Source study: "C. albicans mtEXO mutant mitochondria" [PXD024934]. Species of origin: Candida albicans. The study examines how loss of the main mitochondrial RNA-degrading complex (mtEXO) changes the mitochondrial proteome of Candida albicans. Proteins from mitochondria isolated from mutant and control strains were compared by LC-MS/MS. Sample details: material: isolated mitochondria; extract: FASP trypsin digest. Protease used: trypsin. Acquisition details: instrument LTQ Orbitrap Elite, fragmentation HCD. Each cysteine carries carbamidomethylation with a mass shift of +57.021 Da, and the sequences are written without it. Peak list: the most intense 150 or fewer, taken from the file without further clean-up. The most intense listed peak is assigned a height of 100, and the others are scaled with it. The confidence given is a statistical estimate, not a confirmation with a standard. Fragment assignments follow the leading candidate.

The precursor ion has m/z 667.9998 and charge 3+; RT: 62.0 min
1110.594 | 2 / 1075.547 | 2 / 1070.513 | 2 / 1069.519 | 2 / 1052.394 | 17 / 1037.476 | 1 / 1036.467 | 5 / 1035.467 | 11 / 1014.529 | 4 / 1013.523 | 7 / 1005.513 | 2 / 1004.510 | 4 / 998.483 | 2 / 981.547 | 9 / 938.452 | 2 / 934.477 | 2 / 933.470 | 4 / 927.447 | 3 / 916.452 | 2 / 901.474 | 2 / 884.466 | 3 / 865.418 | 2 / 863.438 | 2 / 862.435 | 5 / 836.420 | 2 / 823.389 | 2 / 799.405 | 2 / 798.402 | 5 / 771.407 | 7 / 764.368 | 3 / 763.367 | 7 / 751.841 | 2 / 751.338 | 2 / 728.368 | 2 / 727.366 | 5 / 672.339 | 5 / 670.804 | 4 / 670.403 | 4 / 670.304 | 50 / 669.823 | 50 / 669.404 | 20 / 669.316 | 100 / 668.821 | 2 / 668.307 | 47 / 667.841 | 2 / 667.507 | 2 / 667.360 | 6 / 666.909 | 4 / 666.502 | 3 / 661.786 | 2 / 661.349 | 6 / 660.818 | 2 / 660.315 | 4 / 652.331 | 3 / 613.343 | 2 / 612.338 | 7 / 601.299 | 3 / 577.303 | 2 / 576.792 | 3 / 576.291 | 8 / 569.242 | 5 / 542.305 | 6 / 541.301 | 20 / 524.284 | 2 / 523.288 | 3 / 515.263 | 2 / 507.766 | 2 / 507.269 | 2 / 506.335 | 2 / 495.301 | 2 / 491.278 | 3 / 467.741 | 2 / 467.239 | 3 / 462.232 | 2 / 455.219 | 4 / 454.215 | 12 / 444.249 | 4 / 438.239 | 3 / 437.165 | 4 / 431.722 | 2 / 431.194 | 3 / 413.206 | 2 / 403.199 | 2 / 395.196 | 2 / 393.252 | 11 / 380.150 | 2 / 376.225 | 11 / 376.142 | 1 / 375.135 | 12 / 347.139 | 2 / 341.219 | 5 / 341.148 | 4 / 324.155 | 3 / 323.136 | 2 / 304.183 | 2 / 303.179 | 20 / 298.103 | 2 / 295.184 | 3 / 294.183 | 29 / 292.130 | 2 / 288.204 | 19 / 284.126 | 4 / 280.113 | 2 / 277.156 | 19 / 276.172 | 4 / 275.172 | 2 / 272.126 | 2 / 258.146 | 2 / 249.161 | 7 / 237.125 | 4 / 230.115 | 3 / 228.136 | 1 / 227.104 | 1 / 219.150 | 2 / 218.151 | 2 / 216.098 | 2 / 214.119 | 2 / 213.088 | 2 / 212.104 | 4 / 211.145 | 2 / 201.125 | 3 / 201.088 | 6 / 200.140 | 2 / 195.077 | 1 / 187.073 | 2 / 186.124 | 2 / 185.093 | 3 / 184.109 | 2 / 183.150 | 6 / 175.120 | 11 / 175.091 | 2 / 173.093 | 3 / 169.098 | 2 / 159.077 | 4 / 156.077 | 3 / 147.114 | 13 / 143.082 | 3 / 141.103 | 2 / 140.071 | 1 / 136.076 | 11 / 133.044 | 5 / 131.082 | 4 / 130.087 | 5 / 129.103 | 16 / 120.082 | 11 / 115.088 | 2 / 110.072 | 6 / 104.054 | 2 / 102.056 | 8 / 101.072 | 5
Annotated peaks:
101.072 → imm Q
102.056 → imm E
129.103 → y1-H2O
130.087 → y1-NH3
136.076 → imm Y
147.114 → y1
200.140 → y2-H2O
201.125 → y2-NH3
218.151 → y2
431.722 → b7 2+
444.249 → y4
467.239 → b8 2+
467.741 → b8 2+ iso1
523.288 → y5-H2O
541.301 → y5
542.305 → y5 iso1
612.338 → y6
613.343 → y6 iso1
727.366 → y7
728.368 → y7 iso1
763.367 → b6
764.368 → b6 iso1
798.402 → y8
799.405 → y8 iso1
862.435 → b7
863.438 → b7 iso1
916.452 → b8-NH3
927.447 → y9
933.470 → b8
934.477 → b8 iso1
998.483 → y10
1004.510 → b9
1005.513 → b9 iso1
1069.519 → y11
1070.513 → y11 iso1
1075.547 → b10
Assignment: KYVDEQVAAAEADAPPEAK 99%
Modified residues: none
Formula: C87H136N22O32
Monoisotopic mass: 2000.9691 Da
Error: +4.2 ppm
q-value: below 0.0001
Source protein: Pyruvate dehydrogenase E1 component subunit alpha (PDA1, Q5A0Z9)
Organism: Candida albicans
Observed mass: 2000.978 Da
Order taken from the database: K1-Q6, P16-E17